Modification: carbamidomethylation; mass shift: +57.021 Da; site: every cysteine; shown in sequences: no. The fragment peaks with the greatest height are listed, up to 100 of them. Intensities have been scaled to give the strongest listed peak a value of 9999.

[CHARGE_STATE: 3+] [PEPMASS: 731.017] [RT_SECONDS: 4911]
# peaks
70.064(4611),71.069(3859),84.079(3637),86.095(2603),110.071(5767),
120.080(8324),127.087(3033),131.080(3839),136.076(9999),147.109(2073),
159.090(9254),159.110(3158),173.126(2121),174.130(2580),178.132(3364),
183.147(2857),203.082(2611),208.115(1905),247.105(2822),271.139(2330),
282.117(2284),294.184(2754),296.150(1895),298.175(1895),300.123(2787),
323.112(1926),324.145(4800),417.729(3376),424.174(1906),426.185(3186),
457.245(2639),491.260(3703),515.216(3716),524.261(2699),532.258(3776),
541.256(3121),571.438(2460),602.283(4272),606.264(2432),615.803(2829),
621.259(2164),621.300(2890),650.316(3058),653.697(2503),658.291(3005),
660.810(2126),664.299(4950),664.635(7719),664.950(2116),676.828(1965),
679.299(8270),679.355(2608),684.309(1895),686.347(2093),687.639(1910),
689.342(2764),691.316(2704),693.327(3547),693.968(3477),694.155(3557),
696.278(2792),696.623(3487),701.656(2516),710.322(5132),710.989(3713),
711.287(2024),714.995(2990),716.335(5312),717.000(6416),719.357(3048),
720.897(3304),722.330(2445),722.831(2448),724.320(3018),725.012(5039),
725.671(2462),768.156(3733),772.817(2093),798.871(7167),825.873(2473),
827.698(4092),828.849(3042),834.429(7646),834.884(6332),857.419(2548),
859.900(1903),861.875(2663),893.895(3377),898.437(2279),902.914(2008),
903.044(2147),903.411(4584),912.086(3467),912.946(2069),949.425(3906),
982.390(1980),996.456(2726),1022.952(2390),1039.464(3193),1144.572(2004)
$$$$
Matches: no reliable match
Neutral mass: 2190.029 Da

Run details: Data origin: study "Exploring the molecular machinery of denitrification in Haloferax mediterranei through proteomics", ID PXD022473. Material from Haloferax mediterranei ATCC 33500 was analysed. Sample details: strain: R-4 (ATCC 33500); material: membrane fraction (detergent micelles); genotype: wild type; treatment: anaerobic with 50 mM nitrate (denitrifying); time: 6 days anaerobic incubation; medium: 20% salt water with 0.5% yeast extract; extract: Triton X-100 solubilised membrane proteins; method: reversed-phase peptide LC, positive ESI QTOF, Auto MS/MS. The protease here was trypsin. Fragmentation: CID.